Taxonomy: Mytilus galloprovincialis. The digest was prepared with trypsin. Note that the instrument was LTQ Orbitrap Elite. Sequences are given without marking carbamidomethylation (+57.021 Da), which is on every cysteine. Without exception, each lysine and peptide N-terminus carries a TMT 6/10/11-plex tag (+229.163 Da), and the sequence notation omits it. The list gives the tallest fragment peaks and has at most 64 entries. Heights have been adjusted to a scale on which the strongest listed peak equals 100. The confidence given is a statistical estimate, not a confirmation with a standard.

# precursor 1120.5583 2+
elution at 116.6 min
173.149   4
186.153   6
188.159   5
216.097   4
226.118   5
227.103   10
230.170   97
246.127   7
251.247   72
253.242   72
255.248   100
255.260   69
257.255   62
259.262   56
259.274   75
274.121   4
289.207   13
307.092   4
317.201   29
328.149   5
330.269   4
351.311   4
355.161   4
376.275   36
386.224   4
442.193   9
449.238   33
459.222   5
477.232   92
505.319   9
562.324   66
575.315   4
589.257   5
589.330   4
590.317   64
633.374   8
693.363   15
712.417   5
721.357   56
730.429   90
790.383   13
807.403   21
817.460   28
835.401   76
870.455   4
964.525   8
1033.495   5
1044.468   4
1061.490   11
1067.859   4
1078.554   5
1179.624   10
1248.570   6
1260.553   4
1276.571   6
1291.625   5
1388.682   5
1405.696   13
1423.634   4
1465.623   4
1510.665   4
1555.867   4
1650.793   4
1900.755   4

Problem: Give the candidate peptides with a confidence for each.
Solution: SCIMNPETNFSPAGEK [secure, 99%]

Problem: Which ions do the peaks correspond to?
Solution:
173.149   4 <n/a>
186.153   6 <n/a>
188.159   5 <n/a>
216.097   4 <internal TN>
226.118   5 <internal PAG>
227.103   10 <internal PE>
230.170   97 <intact tag>
246.127   7 <internal CI-CO>
251.247   72 <n/a>
253.242   72 <n/a>
255.248   100 <n/a>
255.260   69 <n/a>
257.255   62 <n/a>
259.262   56 <n/a>
259.274   75 <n/a>
274.121   4 <internal CI>
289.207   13 <a1>
307.092   4 <n/a>
317.201   29 <b1>
328.149   5 <internal PET>
330.269   4 <n/a>
351.311   4 <n/a>
355.161   4 <internal PAGE>
376.275   36 <y1>
386.224   4 <n/a>
442.193   9 <internal NPET>
449.238   33 <a2>
459.222   5 <b2-H2O>
477.232   92 <b2>
505.319   9 <y2>
562.324   66 <a3>
575.315   4 <n/a>
589.257   5 <internal PETNF>
589.330   4 <n/a>
590.317   64 <b3>
633.374   8 <y4>
693.363   15 <a4>
712.417   5 <y5-H2O>
721.357   56 <b4>
730.429   90 <y5>
790.383   13 <n/a>
807.403   21 <a5>
817.460   28 <y6>
835.401   76 <b5>
870.455   4 <n/a>
964.525   8 <y7>
1033.495   5 <a7>
1044.468   4 <b7-NH3>
1061.490   11 <b7>
1067.859   4 <n/a>
1078.554   5 <y8>
1179.624   10 <y9>
1248.570   6 <n/a>
1260.553   4 <n/a>
1276.571   6 <b9>
1291.625   5 <y10-NH3>
1388.682   5 <y11-NH3>
1405.696   13 <y11>
1423.634   4 <b10>
1465.623   4 <n/a>
1510.665   4 <b11>
1555.867   4 <n/a>
1650.793   4 <y13>
1900.755   4 <n/a>

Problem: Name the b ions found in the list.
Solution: b1, b2, b3, b4, b5, b7, b9, b10 and b11.

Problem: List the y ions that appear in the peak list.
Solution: y1, y2, y4, y5, y6, y7, y8, y9, y11 and y13.

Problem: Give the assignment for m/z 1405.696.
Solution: The ion y11 accounts for m/z 1405.696: the last 11 residues (PETNFSPAGEK), charge 1+.

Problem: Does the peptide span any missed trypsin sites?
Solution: No missed cleavages.